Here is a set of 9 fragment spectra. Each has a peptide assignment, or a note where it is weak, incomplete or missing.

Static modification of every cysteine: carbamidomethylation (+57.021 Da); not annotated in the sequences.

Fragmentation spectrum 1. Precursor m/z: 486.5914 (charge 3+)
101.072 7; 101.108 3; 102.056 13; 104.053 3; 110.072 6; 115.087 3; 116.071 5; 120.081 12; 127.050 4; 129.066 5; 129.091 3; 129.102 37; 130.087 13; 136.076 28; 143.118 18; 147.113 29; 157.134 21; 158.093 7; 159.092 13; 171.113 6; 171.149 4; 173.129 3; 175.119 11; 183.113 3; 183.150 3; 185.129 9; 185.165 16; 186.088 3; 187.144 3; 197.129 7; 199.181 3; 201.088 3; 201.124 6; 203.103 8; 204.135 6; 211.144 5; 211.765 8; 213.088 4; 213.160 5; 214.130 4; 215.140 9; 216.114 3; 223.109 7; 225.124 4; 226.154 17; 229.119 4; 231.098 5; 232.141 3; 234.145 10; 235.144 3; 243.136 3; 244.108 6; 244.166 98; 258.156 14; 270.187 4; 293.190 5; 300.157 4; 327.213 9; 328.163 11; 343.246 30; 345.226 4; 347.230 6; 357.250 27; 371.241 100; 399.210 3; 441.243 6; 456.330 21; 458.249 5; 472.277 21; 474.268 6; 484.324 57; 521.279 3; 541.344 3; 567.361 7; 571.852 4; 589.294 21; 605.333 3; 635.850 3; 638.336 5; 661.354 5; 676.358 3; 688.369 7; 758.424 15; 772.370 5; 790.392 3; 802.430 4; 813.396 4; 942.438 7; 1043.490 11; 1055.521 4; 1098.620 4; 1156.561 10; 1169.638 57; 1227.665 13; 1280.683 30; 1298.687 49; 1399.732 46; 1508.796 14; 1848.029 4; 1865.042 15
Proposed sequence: NAAAIVQESGADALK
Chance of being right: 90%
Elemental formula: C61H104N18O23
Fragment annotation: 147.113 [y1 +K], 661.354 [y7], 790.392 [y8 +E], 186.088 [b2 +NA], 328.163 [b4 +AA], 441.243 [b5 +I], 129.102 [y1-H2O], 130.087 [y1-NH3], 158.093 [a2], 101.072 [imm. Q], 101.108 [imm. K], 102.056 [imm. E]

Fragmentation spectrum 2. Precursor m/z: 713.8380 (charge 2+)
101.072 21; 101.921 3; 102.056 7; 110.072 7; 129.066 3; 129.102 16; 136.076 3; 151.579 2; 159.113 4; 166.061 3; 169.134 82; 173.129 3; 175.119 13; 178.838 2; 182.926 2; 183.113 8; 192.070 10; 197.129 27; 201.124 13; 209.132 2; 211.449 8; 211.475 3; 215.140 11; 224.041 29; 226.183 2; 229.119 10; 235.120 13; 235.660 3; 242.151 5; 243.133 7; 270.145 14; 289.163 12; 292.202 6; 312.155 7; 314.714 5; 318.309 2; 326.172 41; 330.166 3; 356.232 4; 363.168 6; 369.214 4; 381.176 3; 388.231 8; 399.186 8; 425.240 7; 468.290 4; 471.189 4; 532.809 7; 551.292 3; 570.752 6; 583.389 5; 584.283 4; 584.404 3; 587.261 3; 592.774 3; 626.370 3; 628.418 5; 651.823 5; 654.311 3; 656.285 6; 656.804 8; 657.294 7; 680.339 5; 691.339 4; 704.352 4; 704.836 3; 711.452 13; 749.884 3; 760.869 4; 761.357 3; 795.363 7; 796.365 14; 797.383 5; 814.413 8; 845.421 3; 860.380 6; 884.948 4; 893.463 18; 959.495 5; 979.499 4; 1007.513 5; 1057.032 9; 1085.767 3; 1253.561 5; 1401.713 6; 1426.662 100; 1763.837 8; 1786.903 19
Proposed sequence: TKELCDEYVNR
Chance of being right: 85%
Also possible: another sequence or form 15%
Elemental formula: C59H95N17O22S
Fragment annotation: 175.119 [y1 +R], 289.163 [y2 +N], 388.231 [y3 +V], 551.292 [y4 +Y], 680.339 [y5 +E], 795.363 [y6 +D], 654.311 [y10-H2O 2+], 704.836 [precursor-H2O 2+], 1426.662 [precursor], 102.056 [imm. E], 136.076 [imm. Y]

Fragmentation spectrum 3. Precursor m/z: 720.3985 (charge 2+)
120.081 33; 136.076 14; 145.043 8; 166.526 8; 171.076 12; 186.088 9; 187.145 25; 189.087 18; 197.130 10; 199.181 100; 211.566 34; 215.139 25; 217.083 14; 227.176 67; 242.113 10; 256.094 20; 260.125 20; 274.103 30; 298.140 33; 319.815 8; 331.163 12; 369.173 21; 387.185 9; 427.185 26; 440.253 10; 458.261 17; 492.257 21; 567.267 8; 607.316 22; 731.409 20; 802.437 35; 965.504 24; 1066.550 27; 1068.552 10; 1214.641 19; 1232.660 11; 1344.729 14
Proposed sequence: LIFTYAGERLEK
Chance of being right: 90%
Elemental formula: C67H106N16O19
Fragment annotation: 731.409 [y6], 802.437 [y7 +A], 965.504 [y8 +Y], 1066.550 [y9 +T], 607.316 [y10 2+ +F], 227.176 [b2 +LI], 199.181 [a2], 120.081 [imm. F], 136.076 [imm. Y]

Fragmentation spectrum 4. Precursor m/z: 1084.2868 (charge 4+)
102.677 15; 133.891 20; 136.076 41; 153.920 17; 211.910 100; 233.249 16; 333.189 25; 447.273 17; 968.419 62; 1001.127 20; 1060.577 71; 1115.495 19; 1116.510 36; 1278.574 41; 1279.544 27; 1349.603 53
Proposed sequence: LQANAHAIQLPIGAEDNFEGIIDLVENVAYFYEDDLGTR
Chance of being right: 60%
Also possible: another sequence or form 40%
Fragment annotation: 333.189 [y3 +GTR], 968.419 [y8], 1115.495 [y9 +F], 1278.574 [y10 +Y], 1349.603 [y11 +A], 1060.577 [b10], 136.076 [imm. Y]

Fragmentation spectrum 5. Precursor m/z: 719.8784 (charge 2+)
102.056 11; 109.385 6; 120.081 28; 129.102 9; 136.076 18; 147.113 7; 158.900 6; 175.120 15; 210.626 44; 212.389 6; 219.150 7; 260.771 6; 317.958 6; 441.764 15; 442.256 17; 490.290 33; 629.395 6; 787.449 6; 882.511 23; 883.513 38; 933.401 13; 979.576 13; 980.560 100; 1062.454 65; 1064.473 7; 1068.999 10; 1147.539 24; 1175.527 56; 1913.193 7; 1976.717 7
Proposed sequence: no confident match

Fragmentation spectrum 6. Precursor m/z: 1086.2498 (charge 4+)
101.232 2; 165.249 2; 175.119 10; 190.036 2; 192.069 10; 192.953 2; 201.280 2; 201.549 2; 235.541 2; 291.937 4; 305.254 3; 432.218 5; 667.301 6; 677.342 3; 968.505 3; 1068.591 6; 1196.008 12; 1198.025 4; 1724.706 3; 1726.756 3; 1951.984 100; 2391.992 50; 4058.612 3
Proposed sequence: no peptide assigned

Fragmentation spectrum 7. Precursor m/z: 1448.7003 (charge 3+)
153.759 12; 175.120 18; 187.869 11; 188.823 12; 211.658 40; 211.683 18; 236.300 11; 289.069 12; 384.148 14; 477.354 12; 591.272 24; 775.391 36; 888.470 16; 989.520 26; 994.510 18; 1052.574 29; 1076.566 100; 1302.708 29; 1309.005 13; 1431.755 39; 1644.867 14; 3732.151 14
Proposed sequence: TTDVTGIIHLPEGVEM(+15.99)VM(+15.99)PGDNTEMNVELISTIAIEEGTR
Chance of being right: 25%
Also possible: TTDVTGIIHLPEGVEM(+15.99)VMPGDNTEM(+15.99)NVELISTIAIEEGTR 15%; TTDVTGIIHLPEGVEMVM(+15.99)PGDNTEM(+15.99)NVELISTIAIEEGTR 15%; another sequence or form 45%
The fragments leave the site open.
Fragment annotation, taking the likeliest candidate: 175.120 [y1 +R], 591.272 [y5], 775.391 [y7 +AI], 888.470 [y8 +I], 989.520 [y9 +T], 1076.566 [y10 +S], 1302.708 [y12 +LI], 1431.755 [y13 +E], 1644.867 [y15 +NV], 994.510 [y18-H2O 2+], 384.148 [int(PGDN)]

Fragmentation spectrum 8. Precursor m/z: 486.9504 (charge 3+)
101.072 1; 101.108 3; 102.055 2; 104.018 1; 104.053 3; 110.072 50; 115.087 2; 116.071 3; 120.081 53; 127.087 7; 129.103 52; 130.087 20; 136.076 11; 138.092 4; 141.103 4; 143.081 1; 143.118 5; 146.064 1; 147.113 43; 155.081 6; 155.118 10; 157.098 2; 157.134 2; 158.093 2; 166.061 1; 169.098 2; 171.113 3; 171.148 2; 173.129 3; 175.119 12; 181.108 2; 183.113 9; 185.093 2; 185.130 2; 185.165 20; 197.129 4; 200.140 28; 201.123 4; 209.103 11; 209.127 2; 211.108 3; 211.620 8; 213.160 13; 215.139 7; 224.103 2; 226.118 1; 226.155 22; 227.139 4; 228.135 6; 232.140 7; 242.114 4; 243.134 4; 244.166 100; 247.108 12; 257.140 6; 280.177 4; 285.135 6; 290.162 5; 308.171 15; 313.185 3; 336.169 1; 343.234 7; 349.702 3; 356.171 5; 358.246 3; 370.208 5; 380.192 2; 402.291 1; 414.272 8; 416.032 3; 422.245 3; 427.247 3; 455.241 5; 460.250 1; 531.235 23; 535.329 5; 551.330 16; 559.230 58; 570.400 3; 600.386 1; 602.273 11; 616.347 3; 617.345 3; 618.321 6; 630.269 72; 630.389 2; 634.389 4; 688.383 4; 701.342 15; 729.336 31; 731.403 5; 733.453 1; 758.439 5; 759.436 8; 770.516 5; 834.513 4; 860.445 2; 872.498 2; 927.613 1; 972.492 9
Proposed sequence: NLGPSGVTVVIM(+15.99)KK
Chance of being right: 90%
Elemental formula: C64H115N17O19S
Fragment annotation: 147.113 [y1 +K], 422.245 [y3 +M(+15.99)K], 535.329 [y4 +I], 634.389 [y5 +V], 733.453 [y6 +V], 834.513 [y7 +T], 228.135 [b2 +NL], 129.103 [y1-H2O], 130.087 [y1-NH3], 358.246 [y3-CH4SO], 570.400 [y5-CH4SO], 770.516 [y7-CH4SO], 211.108 [b2-NH3], 200.140 [a2], 101.108 [imm. K], 104.053 [imm. M]

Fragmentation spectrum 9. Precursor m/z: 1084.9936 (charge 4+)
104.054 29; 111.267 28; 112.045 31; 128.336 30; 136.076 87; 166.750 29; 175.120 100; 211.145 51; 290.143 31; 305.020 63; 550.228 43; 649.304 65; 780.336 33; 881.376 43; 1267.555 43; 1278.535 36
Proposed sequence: TSMYGVLDYSDEPLVSTDYNTNPHSAVIDGLTTMVMEDR
Chance of being right: 60%
Also possible: another sequence or form 40%
Fragment annotation: 175.120 [y1 +R], 290.143 [y2 +D], 550.228 [y4 +ME], 649.304 [y5 +V], 780.336 [y6 +M], 881.376 [y7 +T], 1267.555 [y11], 211.145 [int(PL)], 104.054 [imm. M], 136.076 [imm. Y]

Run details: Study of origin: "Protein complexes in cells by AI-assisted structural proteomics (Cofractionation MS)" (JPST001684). Sample origin: Bacillus subtilis subsp. subtilis str. 168. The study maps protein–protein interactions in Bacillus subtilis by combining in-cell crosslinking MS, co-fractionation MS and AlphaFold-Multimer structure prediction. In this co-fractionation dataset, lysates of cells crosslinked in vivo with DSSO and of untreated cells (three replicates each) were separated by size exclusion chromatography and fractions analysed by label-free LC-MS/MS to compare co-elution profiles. The protease used was trypsin. Instrument for these spectra: Q Exactive.